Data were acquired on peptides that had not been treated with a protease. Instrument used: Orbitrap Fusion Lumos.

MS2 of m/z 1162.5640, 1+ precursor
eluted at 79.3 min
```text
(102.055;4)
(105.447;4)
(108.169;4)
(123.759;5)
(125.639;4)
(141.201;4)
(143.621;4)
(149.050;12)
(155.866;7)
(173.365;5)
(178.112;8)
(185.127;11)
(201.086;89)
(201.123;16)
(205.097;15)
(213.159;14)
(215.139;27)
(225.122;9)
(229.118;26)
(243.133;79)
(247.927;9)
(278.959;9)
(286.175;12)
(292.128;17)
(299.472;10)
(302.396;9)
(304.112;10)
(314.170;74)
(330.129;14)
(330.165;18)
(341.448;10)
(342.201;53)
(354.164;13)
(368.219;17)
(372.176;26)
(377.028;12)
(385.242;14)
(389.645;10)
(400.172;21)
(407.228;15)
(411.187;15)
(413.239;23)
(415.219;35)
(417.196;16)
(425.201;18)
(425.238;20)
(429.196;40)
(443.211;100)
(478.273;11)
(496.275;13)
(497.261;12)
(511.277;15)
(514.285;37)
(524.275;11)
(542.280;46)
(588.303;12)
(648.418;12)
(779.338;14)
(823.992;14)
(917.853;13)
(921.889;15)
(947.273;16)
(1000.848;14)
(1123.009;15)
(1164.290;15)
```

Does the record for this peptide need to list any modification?
Negative.

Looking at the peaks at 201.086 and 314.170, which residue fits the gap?
Delta = 113.084; match: leucine or isoleucine (L/I) (residue mass 113.084).

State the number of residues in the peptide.
Peptide length = 10 residues.

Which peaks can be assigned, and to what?
205.097 y1, 292.128 y2, 201.086 b2, 314.170 b3, 443.211 b4, 542.280 b5, 524.275 b5-H2O, 286.175 a3, 415.219 a4, 514.285 a5, 304.112 int. TDS, 330.165 int. LTD, 342.201 int. IEV, 354.164 int. EIE-H2O, 372.176 int. EIE, 417.196 int. LTDS, 102.055 immonium E

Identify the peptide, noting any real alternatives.
#1 AEIEVLTDSW (confident)

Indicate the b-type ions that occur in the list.
b2, b3, b4 and b5.

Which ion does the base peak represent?
The peak at m/z 443.211 is b4: the first 4 residues (AEIE), charge 1+.

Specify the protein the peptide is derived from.
Protein phosphatase EYA3 (EYA3, Q99504), residues 450 to 459.